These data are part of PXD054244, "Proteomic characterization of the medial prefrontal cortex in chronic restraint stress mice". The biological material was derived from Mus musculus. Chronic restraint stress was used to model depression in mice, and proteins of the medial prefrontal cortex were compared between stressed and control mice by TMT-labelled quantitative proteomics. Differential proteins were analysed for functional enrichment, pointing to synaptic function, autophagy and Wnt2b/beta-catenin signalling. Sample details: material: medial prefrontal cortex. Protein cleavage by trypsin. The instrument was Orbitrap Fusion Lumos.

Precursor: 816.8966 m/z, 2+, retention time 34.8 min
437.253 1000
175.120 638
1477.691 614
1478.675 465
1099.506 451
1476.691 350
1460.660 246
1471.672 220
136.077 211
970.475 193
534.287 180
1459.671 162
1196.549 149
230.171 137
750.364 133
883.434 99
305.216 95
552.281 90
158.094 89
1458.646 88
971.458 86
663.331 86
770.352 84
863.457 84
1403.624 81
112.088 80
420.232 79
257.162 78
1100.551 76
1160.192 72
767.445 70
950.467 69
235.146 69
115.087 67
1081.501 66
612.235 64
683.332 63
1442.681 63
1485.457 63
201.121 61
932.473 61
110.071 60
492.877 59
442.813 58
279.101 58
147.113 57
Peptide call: (+304.21)-NDESLSMDYVR, 0.99
Molecular formula: C62[13C]7H110N16[15N]2O25S
Share of listed intensity explained: 54%
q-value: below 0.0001
Taxon: Mus musculus
Residues the ladder does not order: N1-D2, Y9-V10
What each peak is: {"immonium R-NH3": 112.088, "immonium Y": 136.077, "y1-NH3": 158.094, "y1": 175.120, "y2-NH3": 257.162, "int DY": 279.101, "tag ion": 305.216, "y3-NH3": 420.232, "y3": 437.253, "b2": 534.287, "y4": 552.281, "b3": 663.331, "b4": 750.364, "y6": 770.352, "b5": 863.457, "y7": 883.434, "b6-H2O": 932.473, "b6": 950.467, "y8": 970.475, "y9": 1099.506, "b8": 1196.549}